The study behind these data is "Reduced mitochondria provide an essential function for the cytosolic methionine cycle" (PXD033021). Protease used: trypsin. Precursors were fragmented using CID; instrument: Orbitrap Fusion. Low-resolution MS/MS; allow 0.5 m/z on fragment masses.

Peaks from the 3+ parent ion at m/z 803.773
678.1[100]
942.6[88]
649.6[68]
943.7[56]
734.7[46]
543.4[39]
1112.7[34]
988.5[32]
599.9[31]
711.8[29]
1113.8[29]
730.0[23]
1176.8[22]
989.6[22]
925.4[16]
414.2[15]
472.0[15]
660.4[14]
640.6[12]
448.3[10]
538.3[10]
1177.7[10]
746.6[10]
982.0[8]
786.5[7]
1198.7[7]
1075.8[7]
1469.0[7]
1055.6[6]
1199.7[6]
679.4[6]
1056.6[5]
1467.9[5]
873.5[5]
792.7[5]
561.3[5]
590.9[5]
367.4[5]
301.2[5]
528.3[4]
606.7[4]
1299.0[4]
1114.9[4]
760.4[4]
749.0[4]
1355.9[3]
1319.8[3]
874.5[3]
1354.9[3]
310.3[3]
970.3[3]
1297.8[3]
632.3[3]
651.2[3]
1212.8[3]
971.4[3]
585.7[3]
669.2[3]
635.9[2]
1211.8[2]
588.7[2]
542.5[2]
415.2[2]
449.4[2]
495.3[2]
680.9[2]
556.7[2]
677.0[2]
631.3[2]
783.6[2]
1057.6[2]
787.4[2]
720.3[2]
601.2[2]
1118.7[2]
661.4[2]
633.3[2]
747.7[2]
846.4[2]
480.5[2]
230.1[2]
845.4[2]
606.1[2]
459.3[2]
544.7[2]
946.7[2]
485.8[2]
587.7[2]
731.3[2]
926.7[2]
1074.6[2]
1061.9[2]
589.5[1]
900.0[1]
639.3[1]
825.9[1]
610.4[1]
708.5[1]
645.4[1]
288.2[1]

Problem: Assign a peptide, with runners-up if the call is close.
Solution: [TMT6plex]-SAAGDELDPLVGLPVNALC[Carbamidomethyl]LR
Est. probability: 0.99

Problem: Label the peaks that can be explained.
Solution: y3 448.3, y6 746.6, y8 942.6, y8++ 472.0, y9 1055.6, y10 1112.7, y11 1211.8, y11++ 606.7, y13++ 711.8, b5 631.3, b6 760.4, b7 873.5, b8 988.5, b10 1198.7, b10++ 599.9, b11 1297.8, b11++ 649.6, b12 1354.9, b12++ 678.1, b13 1467.9, b13++ 734.7, b17++ 925.4, b18++ 982.0, b10-H2O++ 590.9, b11-H2O++ 640.6, y4-H2O or b9++ 543.4, y3 isotope 449.4, y6 isotope 747.7, b7 isotope 874.5, y8 isotope 943.7, b8 isotope 989.6, y9 isotope 1056.6, y10 isotope 1113.8, b10 isotope 1199.7, b12 isotope 1355.9

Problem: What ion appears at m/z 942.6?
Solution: The ion at m/z 942.6 is y8, corresponding to the last 8 residues (PVNALCLR), charge 1+.

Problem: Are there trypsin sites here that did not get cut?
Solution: No, none.

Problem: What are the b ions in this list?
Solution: b5, b6, b7, b8, b10, b11, b12, b13, b17 and b18.

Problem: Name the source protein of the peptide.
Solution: E3 ubiquitin-protein ligase HERC2 (PAPYR_6903, A0ABQ8UH86), residues 3700 to 3720.